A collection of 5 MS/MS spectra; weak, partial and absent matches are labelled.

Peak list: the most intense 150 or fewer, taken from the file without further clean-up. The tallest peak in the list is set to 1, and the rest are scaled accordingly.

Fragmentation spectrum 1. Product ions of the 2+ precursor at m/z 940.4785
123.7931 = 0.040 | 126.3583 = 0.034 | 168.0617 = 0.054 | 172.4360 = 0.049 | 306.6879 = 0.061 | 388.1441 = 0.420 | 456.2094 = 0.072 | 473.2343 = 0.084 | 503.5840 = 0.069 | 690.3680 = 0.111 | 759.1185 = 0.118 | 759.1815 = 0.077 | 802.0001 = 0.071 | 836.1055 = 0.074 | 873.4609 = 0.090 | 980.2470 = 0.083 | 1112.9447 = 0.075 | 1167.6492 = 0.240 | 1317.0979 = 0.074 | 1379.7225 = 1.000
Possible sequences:
- ASNDIPDPVVDVQINQR (60%)
Annotated peaks: 388.1441: b4+, 690.3680: y12++, 1167.6492: y10+, 1379.7225: y12+

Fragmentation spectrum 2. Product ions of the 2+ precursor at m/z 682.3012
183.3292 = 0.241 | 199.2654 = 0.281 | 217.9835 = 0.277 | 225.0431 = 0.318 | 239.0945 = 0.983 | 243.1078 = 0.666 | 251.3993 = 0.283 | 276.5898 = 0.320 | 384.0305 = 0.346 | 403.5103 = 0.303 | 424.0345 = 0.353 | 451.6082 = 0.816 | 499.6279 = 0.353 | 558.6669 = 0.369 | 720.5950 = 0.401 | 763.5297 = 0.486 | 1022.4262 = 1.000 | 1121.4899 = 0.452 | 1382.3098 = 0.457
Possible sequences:
- NQVEEETETER (60%)
Annotated peaks: 243.1078: b2+, 1022.4262: y8+, 1121.4899: y9+

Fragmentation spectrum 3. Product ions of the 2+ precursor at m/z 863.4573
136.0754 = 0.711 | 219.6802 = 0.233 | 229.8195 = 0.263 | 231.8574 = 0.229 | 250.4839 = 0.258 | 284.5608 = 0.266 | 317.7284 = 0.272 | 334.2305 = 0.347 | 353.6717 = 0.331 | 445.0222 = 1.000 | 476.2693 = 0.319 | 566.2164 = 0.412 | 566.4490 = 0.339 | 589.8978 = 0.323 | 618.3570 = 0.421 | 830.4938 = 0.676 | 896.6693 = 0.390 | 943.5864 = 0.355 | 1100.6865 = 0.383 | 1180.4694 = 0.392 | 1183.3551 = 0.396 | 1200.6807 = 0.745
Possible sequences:
- FGYSAEQLGLALSLEK (90%)
Cleavages seen: 4 of 15; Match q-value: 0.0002
Annotated peaks: 136.0754: immonium Y, 476.2693: y4+, 830.4938: y8+, 943.5864: y9+, 1200.6807: y11+

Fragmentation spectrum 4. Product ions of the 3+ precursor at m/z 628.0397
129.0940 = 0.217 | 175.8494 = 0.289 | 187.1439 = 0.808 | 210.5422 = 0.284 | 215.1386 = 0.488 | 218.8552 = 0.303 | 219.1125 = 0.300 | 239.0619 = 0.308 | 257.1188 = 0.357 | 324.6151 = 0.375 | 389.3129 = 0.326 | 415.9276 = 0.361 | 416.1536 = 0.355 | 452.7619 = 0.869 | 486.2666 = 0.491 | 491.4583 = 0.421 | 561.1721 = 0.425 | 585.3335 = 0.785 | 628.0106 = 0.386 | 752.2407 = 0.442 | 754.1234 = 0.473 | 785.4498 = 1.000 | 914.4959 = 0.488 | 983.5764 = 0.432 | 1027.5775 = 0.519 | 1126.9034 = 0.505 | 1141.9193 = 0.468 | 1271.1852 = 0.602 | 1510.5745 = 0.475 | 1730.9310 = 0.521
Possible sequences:
- TLAFVLPILESLVNGPAK (90%)
Cleavages seen: 6 of 17; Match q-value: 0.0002
Annotated peaks: 187.1439: a2+, 215.1386: b2+, 486.2666: y5+, 585.3335: y6+, 785.4498: y8+, 914.4959: y9+, 1027.5775: y10+

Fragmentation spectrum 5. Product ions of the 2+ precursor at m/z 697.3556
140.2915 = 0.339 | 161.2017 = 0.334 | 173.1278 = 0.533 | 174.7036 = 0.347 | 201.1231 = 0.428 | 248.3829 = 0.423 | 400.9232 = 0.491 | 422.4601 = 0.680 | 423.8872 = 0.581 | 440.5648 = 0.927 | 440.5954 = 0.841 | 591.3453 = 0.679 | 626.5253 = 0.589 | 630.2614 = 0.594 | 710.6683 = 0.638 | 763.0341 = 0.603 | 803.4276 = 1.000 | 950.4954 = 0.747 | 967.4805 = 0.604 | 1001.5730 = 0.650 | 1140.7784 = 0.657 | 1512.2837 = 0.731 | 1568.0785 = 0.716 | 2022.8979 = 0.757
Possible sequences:
- SINEFPDPIAYK (90%)
Cleavages seen: 4 of 11; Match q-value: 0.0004
Annotated peaks: 173.1278: a2+, 201.1231: b2+, 591.3453: y5+, 803.4276: y7+, 950.4954: y8+

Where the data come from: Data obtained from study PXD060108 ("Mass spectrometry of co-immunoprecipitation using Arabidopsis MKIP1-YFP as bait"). This one is from Arabidopsis thaliana. Digest: trypsin. The data come from Q Exactive. Fragments with a clear isotope pattern were recalculated as singly charged ions.